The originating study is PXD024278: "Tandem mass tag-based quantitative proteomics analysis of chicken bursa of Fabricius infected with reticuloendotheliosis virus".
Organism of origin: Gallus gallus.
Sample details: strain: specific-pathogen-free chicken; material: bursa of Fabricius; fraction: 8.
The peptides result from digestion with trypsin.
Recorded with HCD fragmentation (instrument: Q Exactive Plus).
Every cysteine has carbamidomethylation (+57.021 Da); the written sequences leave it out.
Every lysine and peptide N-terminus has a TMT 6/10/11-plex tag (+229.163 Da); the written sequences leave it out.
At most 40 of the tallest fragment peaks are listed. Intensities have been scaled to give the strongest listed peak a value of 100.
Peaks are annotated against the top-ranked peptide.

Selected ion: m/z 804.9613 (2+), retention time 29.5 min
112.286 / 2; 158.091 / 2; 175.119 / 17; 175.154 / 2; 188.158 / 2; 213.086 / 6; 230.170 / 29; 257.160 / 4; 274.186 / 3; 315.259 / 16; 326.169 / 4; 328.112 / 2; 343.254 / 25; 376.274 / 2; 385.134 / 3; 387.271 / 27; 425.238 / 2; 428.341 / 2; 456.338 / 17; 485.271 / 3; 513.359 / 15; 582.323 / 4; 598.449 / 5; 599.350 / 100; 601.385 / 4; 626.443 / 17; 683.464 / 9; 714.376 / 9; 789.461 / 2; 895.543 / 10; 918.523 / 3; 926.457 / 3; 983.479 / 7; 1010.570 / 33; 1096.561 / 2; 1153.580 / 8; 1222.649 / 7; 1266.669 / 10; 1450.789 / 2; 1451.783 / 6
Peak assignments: {"175.119": "y1", "274.186": "y2", "387.271": "y3", "599.350": "y5", "714.376": "y6", "926.457": "y8", "983.479": "y9", "1096.561": "y10", "1153.580": "y11", "1266.669": "y12", "343.254": "b1", "456.338": "b2", "513.359": "b3", "626.443": "b4", "683.464": "b5", "895.543": "b7", "1010.570": "b8", "1222.649": "b10", "158.091": "y1-17", "257.160": "y2-17", "485.271": "y4-17", "582.323": "y5-17", "315.259": "a1", "428.341": "a2", "598.449": "a4", "213.086": "PD internal", "326.169": "PDI internal", "328.112": "PDD internal", "385.134": "GPDD internal", "425.238": "PDIV internal", "230.170": "whole tag"}
Best match: ILGLGPDDPDIVR
Chance of being right: 99%
Not ruled out: -
Modified residues: only the fixed ones
Theoretical neutral mass: 1607.9086 Da
Mass error: -0.3 ppm